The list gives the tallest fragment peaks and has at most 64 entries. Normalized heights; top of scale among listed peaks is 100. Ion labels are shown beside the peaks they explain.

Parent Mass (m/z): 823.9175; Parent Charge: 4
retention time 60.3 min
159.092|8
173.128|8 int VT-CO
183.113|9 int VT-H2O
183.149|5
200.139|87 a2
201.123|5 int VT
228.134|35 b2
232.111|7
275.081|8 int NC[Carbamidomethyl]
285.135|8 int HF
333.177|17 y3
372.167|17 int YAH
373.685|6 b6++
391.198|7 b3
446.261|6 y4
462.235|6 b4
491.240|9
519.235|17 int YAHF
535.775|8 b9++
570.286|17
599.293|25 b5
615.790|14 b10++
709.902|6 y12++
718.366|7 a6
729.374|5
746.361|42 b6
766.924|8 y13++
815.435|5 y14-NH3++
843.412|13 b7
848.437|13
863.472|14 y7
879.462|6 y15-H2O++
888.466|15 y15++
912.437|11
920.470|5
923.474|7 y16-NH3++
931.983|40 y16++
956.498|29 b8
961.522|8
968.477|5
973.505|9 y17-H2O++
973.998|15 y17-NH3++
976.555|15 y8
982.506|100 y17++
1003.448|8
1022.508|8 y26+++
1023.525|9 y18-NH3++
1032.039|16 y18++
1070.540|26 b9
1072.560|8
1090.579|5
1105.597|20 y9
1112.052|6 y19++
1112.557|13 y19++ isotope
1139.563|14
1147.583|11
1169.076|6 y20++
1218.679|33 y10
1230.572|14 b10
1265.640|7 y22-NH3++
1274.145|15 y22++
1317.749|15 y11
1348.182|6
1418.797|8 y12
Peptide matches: {"[Carbamidomethyl]-AVYAHFPINC[Carbamidomethyl]VTSENNTVIEIRNFLGEK": "moderate"}
Precursor neutral mass: 3291.641 Da

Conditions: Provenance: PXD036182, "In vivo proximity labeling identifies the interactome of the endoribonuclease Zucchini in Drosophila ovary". Source organism: Drosophila melanogaster. Experimental condition: material: ovary; genotype: transgenic Zucchini-TurboID; treatment: bait: Zucchini-TurboID; extract: streptavidin-enriched biotinylated peptides. Proteins were subjected to digestion with trypsin. Tandem mass spectra were obtained on Orbitrap Eclipse by means of HCD fragmentation.